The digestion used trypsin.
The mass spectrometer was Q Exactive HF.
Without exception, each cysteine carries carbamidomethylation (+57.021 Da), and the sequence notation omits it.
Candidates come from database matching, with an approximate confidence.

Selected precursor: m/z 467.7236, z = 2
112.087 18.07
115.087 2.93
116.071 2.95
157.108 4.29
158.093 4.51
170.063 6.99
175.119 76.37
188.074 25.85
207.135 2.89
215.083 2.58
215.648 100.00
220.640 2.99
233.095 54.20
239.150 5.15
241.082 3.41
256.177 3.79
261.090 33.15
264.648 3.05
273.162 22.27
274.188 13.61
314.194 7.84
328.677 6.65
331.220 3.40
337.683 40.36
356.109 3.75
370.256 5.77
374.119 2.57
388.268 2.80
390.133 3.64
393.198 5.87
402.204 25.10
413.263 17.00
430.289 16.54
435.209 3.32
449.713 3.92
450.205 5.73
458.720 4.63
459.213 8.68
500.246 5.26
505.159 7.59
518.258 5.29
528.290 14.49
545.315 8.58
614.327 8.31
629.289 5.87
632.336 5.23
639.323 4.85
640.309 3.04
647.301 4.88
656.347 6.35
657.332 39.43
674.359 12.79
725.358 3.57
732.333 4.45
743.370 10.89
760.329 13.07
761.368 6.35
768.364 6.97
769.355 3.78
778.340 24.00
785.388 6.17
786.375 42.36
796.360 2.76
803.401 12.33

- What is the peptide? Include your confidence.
  MEEDVRR 0.99

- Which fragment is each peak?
  175.119 → y1
331.220 → y2
430.289 → y3
545.315 → y4
273.162 → y4^2
674.359 → y5
337.683 → y5^2
803.401 → y6
402.204 → y6^2
261.090 → b2
390.133 → b3
505.159 → b4
760.329 → b6
157.108 → y1-18
158.093 → y1-17
314.194 → y2-17
413.263 → y3-17
528.290 → y4-17
264.648 → y4-17^2
656.347 → y5-18
657.332 → y5-17
328.677 → y5-18^2
785.388 → y6-18
786.375 → y6-17
393.198 → y6-18^2
233.095 → a2
732.333 → a6
458.720 → precursor-18^2
459.213 → precursor-17^2
256.177 → int(VR)
356.109 → int(EED-18)
374.119 → int(EED)
500.246 → int(EDVR)
112.087 → immonium R-17

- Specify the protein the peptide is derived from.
  Laminin subunit beta-3 (LAMB3, Q13751), residues 881 to 887.